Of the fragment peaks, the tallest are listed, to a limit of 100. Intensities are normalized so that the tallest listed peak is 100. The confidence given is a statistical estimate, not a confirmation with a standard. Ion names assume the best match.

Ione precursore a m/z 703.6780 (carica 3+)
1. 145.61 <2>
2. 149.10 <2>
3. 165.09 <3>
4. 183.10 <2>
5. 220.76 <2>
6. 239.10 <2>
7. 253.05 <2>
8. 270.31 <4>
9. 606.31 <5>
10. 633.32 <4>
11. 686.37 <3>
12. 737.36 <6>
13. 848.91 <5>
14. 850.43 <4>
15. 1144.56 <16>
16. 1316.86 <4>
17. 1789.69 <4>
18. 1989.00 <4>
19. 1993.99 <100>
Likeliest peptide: unknown
Observed mass: 2108.012 Da

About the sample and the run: Sampled organism(s): Homo sapiens. The study develops a BioID proximity-labelling design for endogenous p53 in which a T2A-BirA* module is knocked into the TP53 locus and a base editor converts T2A cleavage into a p53-BirA* fusion, giving isogenic control and bait populations. Endogenous-design samples are compared with forced overexpression of p53-BirA* and parental controls by label-free quantification after doxorubicin treatment, in biological triplicate. Sample conditions: strain: HCT116; material: cells; treatment: doxorubicin and biotin; dose: doxorubicin 1 µM; biotin 50 µM; time: 24 h; medium: McCoy's 5A with dialyzed FBS; extract: streptavidin enrichment of biotinylated proteins. Proteins were cut into peptides with trypsin. Run on Q Exactive. These are deconvoluted peaks, so an ion of higher charge, the precursor included, can appear at its 1+ m/z.